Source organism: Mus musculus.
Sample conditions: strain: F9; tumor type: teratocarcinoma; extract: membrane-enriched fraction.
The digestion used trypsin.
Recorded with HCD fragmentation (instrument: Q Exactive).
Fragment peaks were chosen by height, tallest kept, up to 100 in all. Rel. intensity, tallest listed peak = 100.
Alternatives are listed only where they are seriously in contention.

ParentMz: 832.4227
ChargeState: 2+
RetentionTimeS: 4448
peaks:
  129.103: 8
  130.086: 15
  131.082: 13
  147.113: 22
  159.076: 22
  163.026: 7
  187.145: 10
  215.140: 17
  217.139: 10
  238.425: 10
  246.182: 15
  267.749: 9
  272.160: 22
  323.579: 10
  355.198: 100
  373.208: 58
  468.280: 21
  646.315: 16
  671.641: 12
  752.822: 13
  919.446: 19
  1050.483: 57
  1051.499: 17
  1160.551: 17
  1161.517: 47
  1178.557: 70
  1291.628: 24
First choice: SALTIQMTHQC[Carbamidomethyl]FVK
Chance of being right: 99%
Mods: carbamidomethylation on C11 | Molecular formula: C72H118N20O21S2 | Precursor error: +5.2 ppm | Intensity explained: 84% | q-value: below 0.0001 | Source protein: GTPase ERas (Eras, Q7TN89) | Position in protein: 55-68 | Observed mass: 1662.831 Da | Residues whose order the peaks leave open: S1-A2, T8-F12
Ion assignments: 147.113 = y(1) | 246.182 = y(2) | 919.446 = y(7) | 1050.483 = y(8) | 1178.557 = y(9) | 1291.628 = y(10) | 646.315 = y(10)++ | 159.076 = b(2) | 272.160 = b(3) | 373.208 = b(4) | 129.103 = y(1)-H2O | 130.086 = y(1)-NH3 | 1161.517 = y(9)-NH3 | 355.198 = b(4)-H2O | 468.280 = b(5)-H2O | 131.082 = a(2) | 187.145 = internal-LT-CO | 215.140 = internal-LT